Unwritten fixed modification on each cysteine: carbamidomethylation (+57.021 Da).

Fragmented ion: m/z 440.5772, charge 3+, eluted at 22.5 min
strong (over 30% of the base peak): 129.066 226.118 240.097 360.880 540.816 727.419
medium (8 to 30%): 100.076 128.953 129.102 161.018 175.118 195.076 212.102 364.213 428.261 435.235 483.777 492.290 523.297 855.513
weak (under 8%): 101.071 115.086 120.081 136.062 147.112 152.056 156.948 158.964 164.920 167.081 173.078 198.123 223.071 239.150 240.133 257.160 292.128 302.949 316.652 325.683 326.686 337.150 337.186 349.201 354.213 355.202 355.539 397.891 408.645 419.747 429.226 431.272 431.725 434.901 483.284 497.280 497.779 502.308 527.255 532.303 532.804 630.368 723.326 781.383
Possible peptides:
- (pyro)-QQPQKPQAQKR 99%
Modified residues: cyclisation to pyroglutamate on the N-terminus | Error: -0.6 ppm | Bond coverage: 8 of 10 | Taxon: Homo sapiens | Measured neutral mass: 1318.710 Da | Stretches of unproven order: Q1-Q2, Q9-K10
Assigned peaks: y1 (175.118); y3 (431.272); y4 (502.308); y5 (630.368); y6 (727.419); y6²⁺ (364.213); y7 (855.513); y7²⁺ (428.261); y8²⁺ (492.290); y9²⁺ (540.816); y9³⁺ (360.880); b2 (240.097); b3 (337.150); y7-NH3²⁺ (419.747); y8-NH3²⁺ (483.777); y9-NH3²⁺ (532.303); b2-NH3 (223.071); a2 (212.102); parent-NH3³⁺ (434.901); internal-QP-CO (198.123); internal-QP (226.118); internal-QK (257.160); internal-PQK (354.213); immonium Q (101.071); parent-NH3³⁺ iso1 (435.235); y9-NH3²⁺ iso1 (532.804)

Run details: The sample originates from Homo sapiens. The sample: strain: K562; material: nuclei; treatment: UV crosslinking; dose: 0.4 J/cm2 UVC; extract: serial poly(A) RNA interactome capture; method: nanoLC-MS/MS Q Exactive Plus, data-dependent; fraction: strong anion exchange pH 11. Protease for the digest: trypsin. Fragmentation technique: HCD.